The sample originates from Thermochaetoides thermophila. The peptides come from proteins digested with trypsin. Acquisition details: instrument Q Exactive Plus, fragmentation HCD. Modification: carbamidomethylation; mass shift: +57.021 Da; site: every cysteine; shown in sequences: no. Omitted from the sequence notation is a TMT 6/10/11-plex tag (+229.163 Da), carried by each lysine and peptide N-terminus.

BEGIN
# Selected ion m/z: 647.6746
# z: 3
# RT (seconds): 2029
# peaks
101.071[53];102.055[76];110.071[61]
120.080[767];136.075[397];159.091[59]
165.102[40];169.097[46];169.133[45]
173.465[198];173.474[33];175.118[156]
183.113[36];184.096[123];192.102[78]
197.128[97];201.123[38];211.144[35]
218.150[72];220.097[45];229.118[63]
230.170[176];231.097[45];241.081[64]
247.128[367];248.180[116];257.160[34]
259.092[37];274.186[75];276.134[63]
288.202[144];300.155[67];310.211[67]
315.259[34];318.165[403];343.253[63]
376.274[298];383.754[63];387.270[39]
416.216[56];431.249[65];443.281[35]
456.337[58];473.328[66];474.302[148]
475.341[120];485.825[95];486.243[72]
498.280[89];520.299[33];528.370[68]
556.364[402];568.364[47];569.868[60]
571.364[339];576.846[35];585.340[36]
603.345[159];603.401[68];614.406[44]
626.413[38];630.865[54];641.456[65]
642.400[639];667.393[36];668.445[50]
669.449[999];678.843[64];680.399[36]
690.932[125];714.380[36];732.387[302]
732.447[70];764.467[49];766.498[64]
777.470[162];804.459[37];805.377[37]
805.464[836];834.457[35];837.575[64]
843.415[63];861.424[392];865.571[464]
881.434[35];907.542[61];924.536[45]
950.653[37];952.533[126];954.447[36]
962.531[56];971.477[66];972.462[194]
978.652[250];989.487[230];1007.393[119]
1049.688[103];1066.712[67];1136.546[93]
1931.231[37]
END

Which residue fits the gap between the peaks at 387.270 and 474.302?
Observed 87.032, residue mass 87.032, matched to serine (S).

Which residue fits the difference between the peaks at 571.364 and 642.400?
The difference is 71.036, which corresponds to alanine (A), residue mass 71.037.

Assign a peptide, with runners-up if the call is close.
LLDAYFQEEESLVR - 99%

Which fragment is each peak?
101.071 = imm Q | 102.055 = imm E | 120.080 = imm F | 136.075 = imm Y | 175.118 = y1 | 183.113 = internal SL-H2O | 201.123 = internal SL | 229.118 = internal LD | 230.170 = intact tag | 231.097 = internal EE-CO | 241.081 = internal EE-H2O | 257.160 = y2-NH3 | 259.092 = internal EE | 274.186 = y2 | 276.134 = internal FQ | 300.155 = internal LDA | 315.259 = a1 | 343.253 = b1 | 387.270 = y3 | 456.337 = b2 | 474.302 = y4 | 486.243 = y8-H2O^2+ | 571.364 = b3 | 603.345 = y5 | 614.406 = a4 | 642.400 = b4 | 714.380 = y6-H2O | 732.387 = y6 | 777.470 = a5 | 805.464 = b5 | 843.415 = y7-H2O | 861.424 = y7 | 924.536 = a6 | 952.533 = b6 | 971.477 = y8-H2O | 972.462 = y8-NH3 | 989.487 = y8 | 1136.546 = y9